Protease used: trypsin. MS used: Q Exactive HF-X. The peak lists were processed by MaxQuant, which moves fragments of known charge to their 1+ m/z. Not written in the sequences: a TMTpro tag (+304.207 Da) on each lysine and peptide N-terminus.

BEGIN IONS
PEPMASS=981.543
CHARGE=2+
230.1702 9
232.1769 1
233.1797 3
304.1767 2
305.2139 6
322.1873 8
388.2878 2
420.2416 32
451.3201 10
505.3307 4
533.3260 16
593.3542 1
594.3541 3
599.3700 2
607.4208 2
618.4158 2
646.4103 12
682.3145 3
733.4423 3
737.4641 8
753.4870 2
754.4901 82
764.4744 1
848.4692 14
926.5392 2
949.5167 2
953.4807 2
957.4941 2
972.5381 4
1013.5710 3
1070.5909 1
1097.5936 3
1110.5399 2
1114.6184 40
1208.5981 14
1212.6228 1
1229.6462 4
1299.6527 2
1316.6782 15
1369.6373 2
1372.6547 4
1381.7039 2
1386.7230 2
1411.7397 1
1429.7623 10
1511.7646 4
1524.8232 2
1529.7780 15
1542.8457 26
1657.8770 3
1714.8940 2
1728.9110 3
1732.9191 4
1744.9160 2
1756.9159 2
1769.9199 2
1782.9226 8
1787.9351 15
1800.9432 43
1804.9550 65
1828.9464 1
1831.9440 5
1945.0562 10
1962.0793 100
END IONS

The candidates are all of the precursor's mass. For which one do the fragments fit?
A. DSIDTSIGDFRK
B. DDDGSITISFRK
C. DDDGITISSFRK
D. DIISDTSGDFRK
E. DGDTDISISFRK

D = DIISDTSGDFRK. Ion matches (b and y): 8 for A, 7 for B, 7 for C, 18 for D and 7 for E.

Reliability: 99%
Annotated peaks: 1962.0793 prec, 754.4901 y3, 1114.6184 y7, 420.2416 b1, 1542.8457 y11, 533.3260 b2, 1316.6782 y9, 1208.5981 b9, 848.4692 b5, 646.4103 b3, 451.3201 y1, 1429.7623 y10, 737.4641 y3-NH3, 305.2139 intact tag, 1511.7646 b11, 505.3307 a2, 1229.6462 y8, 972.5381 prec-H2O++, 1013.5710 y6, 1097.5936 y7-NH3, 733.4423 b4, 618.4158 a3, 926.5392 y5, 304.1767 int FR, 1524.8232 y11-H2O, 949.5167 b6, 607.4208 y2, 1299.6527 y9-NH3, 1212.6228 y8-NH3, 1411.7397 y10-H2O